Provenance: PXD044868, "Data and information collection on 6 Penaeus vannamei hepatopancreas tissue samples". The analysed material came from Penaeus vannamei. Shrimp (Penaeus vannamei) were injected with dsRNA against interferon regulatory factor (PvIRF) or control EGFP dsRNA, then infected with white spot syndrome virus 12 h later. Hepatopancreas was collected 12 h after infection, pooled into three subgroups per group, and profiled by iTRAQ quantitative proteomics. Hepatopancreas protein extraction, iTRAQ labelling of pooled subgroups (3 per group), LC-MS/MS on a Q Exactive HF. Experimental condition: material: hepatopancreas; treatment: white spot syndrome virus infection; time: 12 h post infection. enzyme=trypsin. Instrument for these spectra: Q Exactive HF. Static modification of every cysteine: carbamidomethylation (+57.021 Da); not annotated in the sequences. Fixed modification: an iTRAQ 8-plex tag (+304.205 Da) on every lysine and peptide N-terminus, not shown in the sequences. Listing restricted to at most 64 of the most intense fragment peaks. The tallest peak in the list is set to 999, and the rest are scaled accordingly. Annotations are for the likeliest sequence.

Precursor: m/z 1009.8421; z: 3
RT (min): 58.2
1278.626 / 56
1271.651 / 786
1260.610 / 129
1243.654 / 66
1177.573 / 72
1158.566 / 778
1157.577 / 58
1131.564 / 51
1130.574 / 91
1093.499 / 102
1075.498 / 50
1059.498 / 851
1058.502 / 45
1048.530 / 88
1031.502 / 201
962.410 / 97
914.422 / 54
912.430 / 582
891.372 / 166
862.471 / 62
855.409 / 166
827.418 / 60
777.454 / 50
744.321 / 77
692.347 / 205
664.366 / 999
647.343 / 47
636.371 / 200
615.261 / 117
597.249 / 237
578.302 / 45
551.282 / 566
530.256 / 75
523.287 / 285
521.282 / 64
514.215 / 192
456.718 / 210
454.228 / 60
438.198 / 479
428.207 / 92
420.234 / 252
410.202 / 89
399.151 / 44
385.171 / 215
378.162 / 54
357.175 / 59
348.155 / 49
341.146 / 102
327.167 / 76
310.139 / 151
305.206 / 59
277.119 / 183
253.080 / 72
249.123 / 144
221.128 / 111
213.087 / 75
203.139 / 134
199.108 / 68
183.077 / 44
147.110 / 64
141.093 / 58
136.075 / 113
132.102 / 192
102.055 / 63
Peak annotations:
132.10 y1 +L
203.14 y2 +A
1093.50 y10
420.23 b1 +D
521.28 b2 +T
578.30 b3 +G
692.35 b4 +N
855.41 b5 +Y
912.43 b6 +G
1059.50 b7 +F
1158.57 b8 +V
1271.65 b9 +L
1075.50 y10-H2O
827.42 a5
1031.50 a7
1130.57 a8
1243.65 a9
310.14 PPD internal
341.15 PDQ internal
348.16 FEA internal
357.18 DQI internal
378.16 ETF internal
385.17 PTGE internal
438.20 PPDQ internal
454.23 PDQI internal
551.28 PPDQI internal
615.26 PTGEET internal
664.37 PPDQII internal
102.06 immonium E
136.08 immonium Y
Peptide matches:
1) DTGNYGFVLPPDQIIPTGEETFEAL | 99%
Calculated monoisotopic mass: 3026.5068 Da
Mass error: -0.8 ppm
Explained intensity: 69%
Bonds covered: 12 of 24
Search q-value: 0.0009
Protein match: Carboxypeptidase B (C7M84_024973, A0A3R7SYN4)
Species: Penaeus vannamei
Measured neutral mass: 3026.504 Da